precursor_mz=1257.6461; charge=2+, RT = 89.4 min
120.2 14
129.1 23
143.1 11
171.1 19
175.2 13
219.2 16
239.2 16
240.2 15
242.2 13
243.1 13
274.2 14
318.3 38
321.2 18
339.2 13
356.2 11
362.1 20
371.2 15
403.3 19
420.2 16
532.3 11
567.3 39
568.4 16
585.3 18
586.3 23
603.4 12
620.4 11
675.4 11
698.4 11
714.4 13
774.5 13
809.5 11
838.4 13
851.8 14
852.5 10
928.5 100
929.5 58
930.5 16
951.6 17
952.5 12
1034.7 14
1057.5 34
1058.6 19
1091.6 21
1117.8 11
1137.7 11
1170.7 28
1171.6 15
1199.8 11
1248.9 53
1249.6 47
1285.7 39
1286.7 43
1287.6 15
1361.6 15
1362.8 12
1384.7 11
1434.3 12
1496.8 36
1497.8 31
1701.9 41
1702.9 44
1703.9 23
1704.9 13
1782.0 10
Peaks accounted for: parent-H2O²⁺ = 1248.9, parent-NH3²⁺ = 1249.6, y11 = 1286.7, y13 = 1496.8, y13+i = 1497.8, y1-H2O = 129.1, y4-NH3 = 403.3, y4 = 420.2, y11+i = 1287.6, immonium F = 120.2, b2 = 242.2, y7 = 838.4, b3-NH3 = 339.2, b5-NH3 = 603.4, b3 = 356.2, y10 = 1199.8, b5 = 620.4, y16 = 1782.0
Possible peptides:
1. QLNYTIGEVPISFVDRVYGESK, 0.90
Mods: none
Elemental formula: C114H176N28O36
Calculated mass: 2513.2802 Da
Explained intensity: 29%
Bond coverage: 9 of 21
Order not shown by the fragments: Q1-L2, Y4-T5, G7-V9, P10-I11, F13-D15, R16-Y18, G19-K22

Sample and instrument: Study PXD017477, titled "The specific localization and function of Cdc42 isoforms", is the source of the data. Sample from Homo sapiens. Sample conditions: strain: HEK; material: cell lysate; extract: GFP-Trap immunoprecipitation, on-bead trypsin/LysC digest; time: 2 days after transfection. Peptides were produced with trypsin as the protease. Acquired on Orbitrap Fusion with HCD. Expect fragment mass errors of up to 0.5 m/z.